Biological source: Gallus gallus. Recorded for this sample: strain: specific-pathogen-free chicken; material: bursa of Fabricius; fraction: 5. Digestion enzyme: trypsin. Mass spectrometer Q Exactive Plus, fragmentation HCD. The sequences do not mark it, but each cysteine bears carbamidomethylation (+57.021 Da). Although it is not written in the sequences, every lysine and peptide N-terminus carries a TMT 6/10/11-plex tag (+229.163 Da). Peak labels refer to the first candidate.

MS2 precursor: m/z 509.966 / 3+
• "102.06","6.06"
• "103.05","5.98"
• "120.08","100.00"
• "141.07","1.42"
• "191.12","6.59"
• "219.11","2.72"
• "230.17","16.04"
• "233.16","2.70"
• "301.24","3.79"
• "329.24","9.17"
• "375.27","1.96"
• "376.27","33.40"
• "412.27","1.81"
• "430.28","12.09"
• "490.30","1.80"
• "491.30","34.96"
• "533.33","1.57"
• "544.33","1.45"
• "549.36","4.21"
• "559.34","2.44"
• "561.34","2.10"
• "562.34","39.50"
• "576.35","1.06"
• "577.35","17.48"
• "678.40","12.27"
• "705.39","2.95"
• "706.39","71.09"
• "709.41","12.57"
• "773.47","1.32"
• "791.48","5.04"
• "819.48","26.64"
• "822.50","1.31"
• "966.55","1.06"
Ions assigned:
- 120.08: immonium F
- 706.39: b4+
- 562.34: y3+
- 491.30: y2+
- 376.27: y1+
- 819.48: b5+
- 577.35: b3+
- 230.17: intact tag
- 709.41: y4+
- 678.40: a4+
- 430.28: b2+
- 329.24: b1+
- 191.12: FA-CO internal
- 102.06: immonium E
- 791.48: a5+
- 549.36: a3+
- 301.24: a1+
- 219.11: FA internal
- 559.34: b3-H2O+
- 412.27: b2-H2O+
- 544.33: y3-H2O+
- 822.50: y5+
- 966.55: b6+
Putative IDs: {"VTFELFADK": "high"}
Chemical formula: C67[13C]8H116N12[15N]2O19
Intensity explained: 95%
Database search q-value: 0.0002
Source protein: Peptidyl-prolyl cis-trans isomerase (D0EKR3)
Measured neutral mass: 1526.876 Da